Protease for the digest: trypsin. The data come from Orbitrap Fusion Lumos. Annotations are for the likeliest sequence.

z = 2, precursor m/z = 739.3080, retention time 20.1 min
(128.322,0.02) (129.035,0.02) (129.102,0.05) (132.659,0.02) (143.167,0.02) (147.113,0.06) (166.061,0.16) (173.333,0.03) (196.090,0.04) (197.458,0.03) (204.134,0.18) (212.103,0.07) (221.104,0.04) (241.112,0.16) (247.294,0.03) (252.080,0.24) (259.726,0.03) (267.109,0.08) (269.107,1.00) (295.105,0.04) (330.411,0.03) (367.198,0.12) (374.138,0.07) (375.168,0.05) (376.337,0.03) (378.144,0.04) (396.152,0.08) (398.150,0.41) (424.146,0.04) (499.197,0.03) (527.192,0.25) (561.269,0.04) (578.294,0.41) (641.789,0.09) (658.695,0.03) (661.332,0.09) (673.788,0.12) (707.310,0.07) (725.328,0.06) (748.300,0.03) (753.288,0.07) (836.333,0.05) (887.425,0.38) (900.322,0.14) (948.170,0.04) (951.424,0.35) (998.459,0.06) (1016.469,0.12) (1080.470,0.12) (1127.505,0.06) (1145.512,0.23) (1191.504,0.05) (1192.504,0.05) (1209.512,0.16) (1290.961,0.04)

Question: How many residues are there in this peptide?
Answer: 12 residues in total.

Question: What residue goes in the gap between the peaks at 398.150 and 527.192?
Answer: The gap is 129.042, which matches glutamate (E), residue mass 129.043.

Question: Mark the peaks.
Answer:
147.113	y(1)
204.134	y(2)
367.198	y(3)
578.294	y(5)
725.328	y(6)
951.424	y(8)
1080.470	y(9)
1209.512	y(10)
673.788	y(11)++
269.107	b(2)
398.150	b(3)
527.192	b(4)
753.288	b(6)
900.322	b(7)
499.197	b(8)++
129.102	y(1)-H2O
561.269	y(5)-NH3
661.332	y(6)-CH4SO
887.425	y(8)-CH4SO
1016.469	y(9)-CH4SO
1145.512	y(10)-CH4SO
1191.504	y(10)-H2O
641.789	y(11)-CH4SO++
241.112	a(2)
707.310	precursor-CH4SO++
212.103	internal-PN
267.109	internal-HE
374.138	internal-PEM[+15.9949]
375.168	internal-PNY
378.144	internal-HEE-H2O
396.152	internal-HEE
748.300	internal-PEM[+15.9949]PNY
1192.504	y(10)-H2O isotope

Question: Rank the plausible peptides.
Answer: MHEEPEM[+15.9949]PNYGK
Confidence in the match: 99%

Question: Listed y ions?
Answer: y1, y2, y3, y5, y6, y8, y9, y10 and y11.

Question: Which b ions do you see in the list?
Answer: b2, b3, b4, b6, b7 and b8.